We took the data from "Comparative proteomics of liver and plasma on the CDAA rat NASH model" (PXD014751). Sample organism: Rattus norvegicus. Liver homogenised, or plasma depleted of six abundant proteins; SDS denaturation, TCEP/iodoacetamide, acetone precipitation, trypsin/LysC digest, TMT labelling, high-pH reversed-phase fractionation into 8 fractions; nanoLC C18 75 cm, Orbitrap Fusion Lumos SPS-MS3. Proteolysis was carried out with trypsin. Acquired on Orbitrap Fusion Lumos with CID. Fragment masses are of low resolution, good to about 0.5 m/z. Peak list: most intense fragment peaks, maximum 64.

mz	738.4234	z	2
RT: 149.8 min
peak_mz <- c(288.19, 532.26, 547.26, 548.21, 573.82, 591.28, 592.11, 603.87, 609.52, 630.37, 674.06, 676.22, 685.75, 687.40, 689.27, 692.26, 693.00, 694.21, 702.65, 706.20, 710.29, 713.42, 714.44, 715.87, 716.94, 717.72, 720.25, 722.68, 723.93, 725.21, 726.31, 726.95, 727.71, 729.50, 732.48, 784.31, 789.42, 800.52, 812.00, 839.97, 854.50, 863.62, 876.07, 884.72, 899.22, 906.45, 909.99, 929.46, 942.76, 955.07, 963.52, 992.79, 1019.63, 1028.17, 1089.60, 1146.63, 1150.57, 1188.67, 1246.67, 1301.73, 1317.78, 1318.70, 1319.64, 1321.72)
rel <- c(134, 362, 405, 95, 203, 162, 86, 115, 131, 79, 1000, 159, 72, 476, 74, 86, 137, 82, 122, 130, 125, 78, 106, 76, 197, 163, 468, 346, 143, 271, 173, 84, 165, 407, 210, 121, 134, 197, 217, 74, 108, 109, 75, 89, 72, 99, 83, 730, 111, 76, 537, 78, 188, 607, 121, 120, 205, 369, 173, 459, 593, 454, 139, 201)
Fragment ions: 288.19 y2+ +LR; 547.26 y4+ +C(cam)V; 676.22 y5+ +E; 789.42 y6+ +I; 1146.63 y7+ +K(tmt); 573.82 y7++; 630.37 y8++ +I; 674.06 y9++ +S; 687.40 b4+; 800.52 b5+ +I; 929.46 b6+ +E; 1089.60 b7+ +C(cam); 1188.67 b8+ +V; 1301.73 b9+ +L; 729.50 parent-H2O++; 548.21 y4+ M+1
Candidates: {"(ac)-SSIK(tmt)IEC(cam)VLR": 0.99}
PTMs: acetylation on the N-terminus, a TMT 6/10/11-plex tag on K4 and carbamidomethylation on C7 | Elemental formula: C61[13C]4H115N16[15N]O19S | Theoretical neutral mass: 1474.8380 Da | Matched intensity: 37% | Bond coverage: 9 of 9 | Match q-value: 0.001 | Source protein: Regucalcin (Rgn, Q03336) | Residues whose order the peaks leave open: none